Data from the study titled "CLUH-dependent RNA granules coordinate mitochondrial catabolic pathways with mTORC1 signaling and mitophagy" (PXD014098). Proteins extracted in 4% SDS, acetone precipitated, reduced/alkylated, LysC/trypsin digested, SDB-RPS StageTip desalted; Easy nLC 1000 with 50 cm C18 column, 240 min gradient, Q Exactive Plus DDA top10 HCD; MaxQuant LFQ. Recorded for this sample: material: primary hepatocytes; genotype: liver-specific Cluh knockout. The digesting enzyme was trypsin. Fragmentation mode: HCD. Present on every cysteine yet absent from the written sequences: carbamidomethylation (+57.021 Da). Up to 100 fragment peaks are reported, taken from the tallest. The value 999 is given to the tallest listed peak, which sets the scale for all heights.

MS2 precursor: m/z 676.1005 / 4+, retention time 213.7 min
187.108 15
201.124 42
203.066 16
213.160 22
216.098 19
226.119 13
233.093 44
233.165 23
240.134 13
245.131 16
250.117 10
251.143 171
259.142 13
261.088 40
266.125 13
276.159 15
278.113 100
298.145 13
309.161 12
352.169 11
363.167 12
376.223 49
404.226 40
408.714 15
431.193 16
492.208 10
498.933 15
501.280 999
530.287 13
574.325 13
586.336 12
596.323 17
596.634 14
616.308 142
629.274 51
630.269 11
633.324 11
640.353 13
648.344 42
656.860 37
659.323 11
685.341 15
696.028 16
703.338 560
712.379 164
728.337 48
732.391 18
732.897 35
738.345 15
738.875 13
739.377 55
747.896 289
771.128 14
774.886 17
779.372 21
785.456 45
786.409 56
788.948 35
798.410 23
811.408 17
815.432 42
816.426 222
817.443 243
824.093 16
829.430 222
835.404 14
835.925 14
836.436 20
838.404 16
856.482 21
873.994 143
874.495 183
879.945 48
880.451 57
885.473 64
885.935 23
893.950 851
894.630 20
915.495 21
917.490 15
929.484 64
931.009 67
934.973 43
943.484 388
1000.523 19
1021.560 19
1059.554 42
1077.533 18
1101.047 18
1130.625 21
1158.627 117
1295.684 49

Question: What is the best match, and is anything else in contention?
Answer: SQAERLFNLVHQAYEVLSDPQTR
Posterior probability: 99%
Also possible: none found

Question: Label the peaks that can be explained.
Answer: {"501.280": "y4", "893.950": "b15++", "703.338": "y6", "943.484": "b16++", "747.896": "b13++", "816.426": "y7", "829.430": "b14++", "251.143": "y4++", "712.379": "b12++", "616.308": "y5", "1158.627": "b10", "739.377": "b13-NH3++", "1295.684": "b11", "934.973": "b16-NH3++", "648.344": "b11++", "1059.554": "b9", "201.124": "internal-LS", "404.226": "y3", "798.410": "y7-H2O", "213.160": "internal-LV", "915.495": "y8", "216.098": "b2", "1101.047": "b19++", "203.066": "internal-SD", "696.028": "b18+++", "498.933": "b13+++", "408.714": "y7++", "259.142": "a3", "226.119": "internal-PQ", "266.125": "internal-HQ", "530.287": "b9++", "363.167": "internal-QAY", "352.169": "y6++", "492.208": "internal-QAYE"}

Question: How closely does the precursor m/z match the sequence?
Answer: Theoretical m/z = 676.0978, thus error = +4.0 ppm.

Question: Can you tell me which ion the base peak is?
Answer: What appears at m/z 501.280 is y4, namely the last 4 residues (PQTR), charge 1+.

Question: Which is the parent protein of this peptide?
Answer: DnaJ homolog subfamily C member 11 (Dnajc11, Q5U458), residues 53 to 75.

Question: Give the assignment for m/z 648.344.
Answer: The annotation at m/z 648.344 is b11++, which stands for the first 11 residues (SQAERLFNLVH), charge 2+.